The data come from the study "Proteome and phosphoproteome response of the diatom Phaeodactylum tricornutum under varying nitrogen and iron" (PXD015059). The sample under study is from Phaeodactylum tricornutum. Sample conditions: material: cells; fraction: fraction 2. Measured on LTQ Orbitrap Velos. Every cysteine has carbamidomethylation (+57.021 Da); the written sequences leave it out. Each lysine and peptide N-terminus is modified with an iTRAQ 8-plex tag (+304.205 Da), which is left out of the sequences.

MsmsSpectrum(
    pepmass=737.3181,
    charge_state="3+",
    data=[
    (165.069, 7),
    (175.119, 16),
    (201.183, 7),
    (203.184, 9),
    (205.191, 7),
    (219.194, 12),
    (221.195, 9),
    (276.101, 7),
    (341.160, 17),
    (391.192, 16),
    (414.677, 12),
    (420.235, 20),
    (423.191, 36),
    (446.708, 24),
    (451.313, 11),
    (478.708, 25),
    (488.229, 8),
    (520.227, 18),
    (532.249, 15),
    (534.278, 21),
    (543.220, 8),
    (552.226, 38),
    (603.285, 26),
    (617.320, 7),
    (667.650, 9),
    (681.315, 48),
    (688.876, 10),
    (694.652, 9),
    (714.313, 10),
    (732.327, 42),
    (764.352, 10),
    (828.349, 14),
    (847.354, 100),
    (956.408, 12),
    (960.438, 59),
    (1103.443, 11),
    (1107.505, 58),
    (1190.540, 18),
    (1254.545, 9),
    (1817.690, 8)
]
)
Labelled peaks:
y7 847.354
y8 960.438
y9 1107.505
b4 681.315
y6 732.327
y5 603.285
b3 534.278
b1 420.235
y10-CH4SO 1190.540
y1 175.119
y4 532.249
b5 828.349
b6 956.408
b7 1103.443
y6-H2O 714.313
b5-CH4SO 764.352
y10 1254.545
M[Oxidation]Q internal 276.101
b4-CH4SO 617.320
Best match: DGGM[Oxidation]M[Oxidation]QM[Oxidation]FLDEANNER - confident, 99%
Mods: oxidation on M4, oxidation on M5 and oxidation on M7 | Formula: C81[13C]7H140N25[15N]O34S3 | Calculated mass: 2208.9393 Da | Precursor error: -3.1 ppm | Observed mass: 2208.932 Da